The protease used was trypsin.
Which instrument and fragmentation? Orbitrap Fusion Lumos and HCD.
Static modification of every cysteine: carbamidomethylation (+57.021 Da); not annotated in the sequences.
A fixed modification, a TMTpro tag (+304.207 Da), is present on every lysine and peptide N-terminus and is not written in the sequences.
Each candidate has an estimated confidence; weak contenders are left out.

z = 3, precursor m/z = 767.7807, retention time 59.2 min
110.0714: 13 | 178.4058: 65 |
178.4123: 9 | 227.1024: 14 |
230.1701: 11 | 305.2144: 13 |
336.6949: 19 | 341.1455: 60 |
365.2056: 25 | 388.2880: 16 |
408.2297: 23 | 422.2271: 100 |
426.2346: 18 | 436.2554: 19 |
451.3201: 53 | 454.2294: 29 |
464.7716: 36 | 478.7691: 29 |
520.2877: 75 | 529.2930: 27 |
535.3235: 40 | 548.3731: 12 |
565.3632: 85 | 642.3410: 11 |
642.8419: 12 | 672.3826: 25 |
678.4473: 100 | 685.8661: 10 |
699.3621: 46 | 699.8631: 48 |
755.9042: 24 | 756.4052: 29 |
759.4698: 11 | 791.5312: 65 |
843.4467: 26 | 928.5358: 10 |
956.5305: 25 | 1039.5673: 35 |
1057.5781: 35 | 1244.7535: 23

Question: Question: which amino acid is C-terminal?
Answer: K (lysine).

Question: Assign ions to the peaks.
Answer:
451.3201  y1 +K
565.3632  y2 +N
678.4473  y3 +L
791.5312  y4 +I
1244.7535  y8
436.2554  b1 +M
535.3235  b2 +V
672.3826  b3 +H
336.6949  b3^2
365.2056  b4^2 +G
843.4467  b5 +N
422.2271  b5^2
956.5305  b6 +I
478.7691  b6^2
1057.5781  b7 +T
529.2930  b7^2
642.3410  b9^2 +PE
699.3621  b10^2 +N
755.9042  b11^2 +I
1039.5673  b7-H2O
520.2877  b7-H2O^2
928.5358  a6
227.1024  int. PE
341.1455  int. PEN
426.2346  int. NITP
454.2294  int. PENI
110.0714  imm(H)
305.2144  whole tag
642.8419  b9^2 isotope
699.8631  b10^2 isotope
756.4052  b11^2 isotope

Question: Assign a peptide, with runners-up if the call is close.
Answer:
* MVHGNITPENIILNK (prob. 99%)

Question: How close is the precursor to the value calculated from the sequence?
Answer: Error +1.3 ppm vs. calculated m/z 767.7797.